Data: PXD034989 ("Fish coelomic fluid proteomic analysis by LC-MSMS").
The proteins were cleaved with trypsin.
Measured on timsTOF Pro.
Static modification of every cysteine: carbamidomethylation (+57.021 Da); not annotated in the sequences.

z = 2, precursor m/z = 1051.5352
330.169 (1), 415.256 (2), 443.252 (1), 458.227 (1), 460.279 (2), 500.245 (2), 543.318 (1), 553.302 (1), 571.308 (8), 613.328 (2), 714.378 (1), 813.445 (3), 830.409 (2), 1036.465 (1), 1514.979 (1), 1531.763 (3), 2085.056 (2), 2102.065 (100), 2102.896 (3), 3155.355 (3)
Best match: LTDLQPDTEYIVTLHSEK (prob. 0.90)
Modifications: none; Chemical formula: C93H148N22O33; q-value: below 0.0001; Observed mass: 2101.056 Da; Order taken from the database: L1-D3, P6-I11, H15-K18
Peak annotations: b3 = 330.17 | a4 = 415.26 | b4 = 443.25 | y4 = 500.25 | b5-H2O = 553.30 | b5 = 571.31 | y5 = 613.33 | y6 = 714.38 | y7 = 813.45 | y14²⁺ = 830.41 | y13 = 1531.76 | precursor = 2102.07